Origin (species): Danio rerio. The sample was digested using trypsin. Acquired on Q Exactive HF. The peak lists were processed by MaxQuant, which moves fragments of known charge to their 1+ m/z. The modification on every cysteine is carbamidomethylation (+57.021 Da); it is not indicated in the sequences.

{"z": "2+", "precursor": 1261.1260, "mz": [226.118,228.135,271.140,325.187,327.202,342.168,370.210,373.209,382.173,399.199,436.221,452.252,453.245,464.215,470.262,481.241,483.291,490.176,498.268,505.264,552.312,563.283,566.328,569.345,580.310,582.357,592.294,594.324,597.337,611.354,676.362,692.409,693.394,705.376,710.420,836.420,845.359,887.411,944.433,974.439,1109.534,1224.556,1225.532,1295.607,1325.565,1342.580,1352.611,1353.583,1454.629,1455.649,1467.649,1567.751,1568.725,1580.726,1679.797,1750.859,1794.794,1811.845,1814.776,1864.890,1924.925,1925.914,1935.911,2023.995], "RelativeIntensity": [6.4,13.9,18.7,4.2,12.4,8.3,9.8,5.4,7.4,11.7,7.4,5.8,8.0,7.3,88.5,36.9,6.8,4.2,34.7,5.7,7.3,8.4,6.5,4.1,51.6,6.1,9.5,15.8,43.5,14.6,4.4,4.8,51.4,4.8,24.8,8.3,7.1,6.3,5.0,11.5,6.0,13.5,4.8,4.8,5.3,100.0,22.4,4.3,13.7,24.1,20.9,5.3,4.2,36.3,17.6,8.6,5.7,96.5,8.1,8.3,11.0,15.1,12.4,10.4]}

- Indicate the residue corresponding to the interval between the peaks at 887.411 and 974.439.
  The interval measures 87.028 and matches serine (S), residue mass 87.032.

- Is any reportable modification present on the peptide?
  The answer is no.

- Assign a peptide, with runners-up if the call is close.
  GNVQVVIPFITESYSSSQDPPEK (98%)

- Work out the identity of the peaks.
  * 228.14 = VQ internal
* 271.14 = b3+
* 327.20 = VQV internal
* 373.21 = y3+
* 382.17 = b4-NH3+
* 399.20 = b4+
* 452.25 = y4-H2O+
* 470.26 = y4+
* 481.24 = b5-NH3+
* 498.27 = b5+
* 569.35 = a6+
* 580.31 = b6-NH3+
* 597.34 = b6+
* 692.41 = b7-H2O+
* 693.39 = b7-NH3+
* 710.42 = b7+
* 887.41 = y8+
* 974.44 = y9+
* 1353.58 = y12+
* 1454.63 = y13+
* 1794.79 = y16-NH3+
* 1811.85 = y16+
* 1924.93 = y17+
* 1925.91 = y17+ isotope
* 2024.00 = y18+

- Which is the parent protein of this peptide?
  E1 ubiquitin-activating enzyme (uba1, A0A8M2B975), residues 605 to 627.